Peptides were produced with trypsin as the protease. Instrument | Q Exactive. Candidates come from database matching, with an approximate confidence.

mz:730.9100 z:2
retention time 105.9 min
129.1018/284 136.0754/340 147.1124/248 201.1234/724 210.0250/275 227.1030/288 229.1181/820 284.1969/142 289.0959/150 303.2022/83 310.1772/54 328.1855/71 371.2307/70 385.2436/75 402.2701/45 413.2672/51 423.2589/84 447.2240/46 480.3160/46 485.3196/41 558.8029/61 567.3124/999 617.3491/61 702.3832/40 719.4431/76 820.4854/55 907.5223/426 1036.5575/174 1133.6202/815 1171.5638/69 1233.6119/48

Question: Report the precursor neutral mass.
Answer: 1459.805 Da, obtained as 2 × (m/z − 1.00728).

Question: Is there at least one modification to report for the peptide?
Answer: None to report.

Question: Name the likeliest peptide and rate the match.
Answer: EVVPESTGFIVGVK [90%]

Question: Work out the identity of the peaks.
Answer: 129.1018 (y1-H2O), 147.1124 (y1), 201.1234 (a2), 227.1030 (int PE), 229.1181 (b2), 303.2022 (y3), 310.1772 (b3-H2O), 328.1855 (b3), 385.2436 (y4-NH3), 402.2701 (y4), 558.8029 (y11-NH3++), 567.3124 (y11++), 719.4431 (y7), 820.4854 (y8), 907.5223 (y9), 1036.5575 (y10), 1133.6202 (y11)

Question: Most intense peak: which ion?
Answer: m/z 567.3124 is identified as y11++, representing the last 11 residues (PESTGFIVGVK), charge 2+.

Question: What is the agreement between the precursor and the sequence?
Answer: The theoretical m/z is 730.9034, which gives an error of +9.0 ppm.

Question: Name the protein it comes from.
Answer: NADH:flavin oxidoreductase/NADH oxidase N-terminal domain-containing protein (CELE_ZK742.3, Q23090), residues 228 to 241.

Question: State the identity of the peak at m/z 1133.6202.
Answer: m/z 1133.6202 is due to y11, that is, the last 11 residues (PESTGFIVGVK), charge 1+.